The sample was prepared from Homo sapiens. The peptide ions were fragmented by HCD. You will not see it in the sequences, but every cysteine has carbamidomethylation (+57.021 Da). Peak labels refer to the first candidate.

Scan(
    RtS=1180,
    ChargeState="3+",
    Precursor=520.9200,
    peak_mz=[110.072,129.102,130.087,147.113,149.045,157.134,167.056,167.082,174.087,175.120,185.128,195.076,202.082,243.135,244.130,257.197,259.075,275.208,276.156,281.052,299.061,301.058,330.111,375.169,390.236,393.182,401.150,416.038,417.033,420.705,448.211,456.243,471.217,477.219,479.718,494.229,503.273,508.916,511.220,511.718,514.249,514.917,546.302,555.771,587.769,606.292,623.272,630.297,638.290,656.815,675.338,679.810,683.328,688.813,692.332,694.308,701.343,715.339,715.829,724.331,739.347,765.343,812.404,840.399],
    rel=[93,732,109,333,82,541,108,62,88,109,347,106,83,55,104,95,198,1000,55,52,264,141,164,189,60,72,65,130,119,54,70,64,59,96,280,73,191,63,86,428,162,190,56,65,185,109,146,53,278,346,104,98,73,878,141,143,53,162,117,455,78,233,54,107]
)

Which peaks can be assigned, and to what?
175.120 y(1) +R
546.302 y(4) +KNE
675.338 y(5) +E
812.404 y(6) +H
514.249 y(8)++ +TN
587.769 y(9)++ +M(+15.99)
638.290 y(10)++ +T
688.813 y(11)++ +T
724.331 y(12)++ +A
185.128 b(2) +LA
555.771 y(9)-CH4SO++
606.292 y(10)-CH4SO++
656.815 y(11)-CH4SO++
679.810 y(11)-H2O++
692.332 y(12)-CH4SO++
715.339 y(12)-H2O++
715.829 y(12)-NH3++
157.134 a(2)
514.917 precursor-H2O+++
110.072 immonium H

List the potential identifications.
* LATTM(+15.99)TNHEKNER (99%)

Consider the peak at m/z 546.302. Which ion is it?
The ion observed at m/z 546.302 is y(4). It represents the last 4 residues (KNER), charge 1+.

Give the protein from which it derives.
Broad substrate specificity ATP-binding cassette transporter ABCG2 (ABCG2, Q9UNQ0), residues 148 to 160.